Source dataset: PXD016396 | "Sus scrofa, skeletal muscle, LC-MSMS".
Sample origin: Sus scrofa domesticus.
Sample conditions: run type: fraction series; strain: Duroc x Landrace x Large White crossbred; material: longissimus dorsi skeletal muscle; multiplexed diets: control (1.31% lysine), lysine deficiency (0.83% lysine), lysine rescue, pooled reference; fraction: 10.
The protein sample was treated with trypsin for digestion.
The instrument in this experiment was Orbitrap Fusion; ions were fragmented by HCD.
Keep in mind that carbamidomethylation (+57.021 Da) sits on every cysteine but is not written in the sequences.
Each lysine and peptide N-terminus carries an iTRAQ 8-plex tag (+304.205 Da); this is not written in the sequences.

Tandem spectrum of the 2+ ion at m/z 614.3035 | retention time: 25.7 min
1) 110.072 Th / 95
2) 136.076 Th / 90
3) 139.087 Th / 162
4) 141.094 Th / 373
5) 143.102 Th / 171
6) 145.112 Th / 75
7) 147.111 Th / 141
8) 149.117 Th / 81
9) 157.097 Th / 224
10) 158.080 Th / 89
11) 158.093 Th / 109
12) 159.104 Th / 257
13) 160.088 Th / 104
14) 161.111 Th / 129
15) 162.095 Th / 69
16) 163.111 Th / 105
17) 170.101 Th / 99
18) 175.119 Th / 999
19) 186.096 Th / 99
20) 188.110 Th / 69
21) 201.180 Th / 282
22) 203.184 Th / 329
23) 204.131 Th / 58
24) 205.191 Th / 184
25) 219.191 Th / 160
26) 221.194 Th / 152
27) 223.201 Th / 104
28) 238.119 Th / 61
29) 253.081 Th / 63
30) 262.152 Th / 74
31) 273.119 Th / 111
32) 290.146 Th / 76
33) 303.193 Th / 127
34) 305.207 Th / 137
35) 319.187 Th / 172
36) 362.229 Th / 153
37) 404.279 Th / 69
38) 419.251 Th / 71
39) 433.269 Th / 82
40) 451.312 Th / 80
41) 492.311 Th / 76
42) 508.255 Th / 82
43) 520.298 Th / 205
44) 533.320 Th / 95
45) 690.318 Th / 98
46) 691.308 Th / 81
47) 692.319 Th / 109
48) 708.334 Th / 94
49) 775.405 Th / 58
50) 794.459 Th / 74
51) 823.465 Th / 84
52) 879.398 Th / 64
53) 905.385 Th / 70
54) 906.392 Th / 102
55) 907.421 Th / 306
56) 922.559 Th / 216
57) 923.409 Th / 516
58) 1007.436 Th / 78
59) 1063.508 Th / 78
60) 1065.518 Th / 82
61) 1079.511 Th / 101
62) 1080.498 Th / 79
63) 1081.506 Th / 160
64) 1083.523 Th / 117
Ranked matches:
- QMNPYDR	0.98
Mods: only the fixed ones
Monoisotopic mass: 1226.6021 Da
Mass error: -7.8 ppm
Intensity explained: 17%
Cleavages seen: 4 of 6
Neutral mass: 1226.592 Da
Cleavage: one end was not made by the enzyme
What each peak is: 136.076: Y immonium | 158.093: y1-NH3 | 175.119: y1 | 273.119: y2-NH3 | 290.146: y2 | 433.269: b1 | 775.405: b4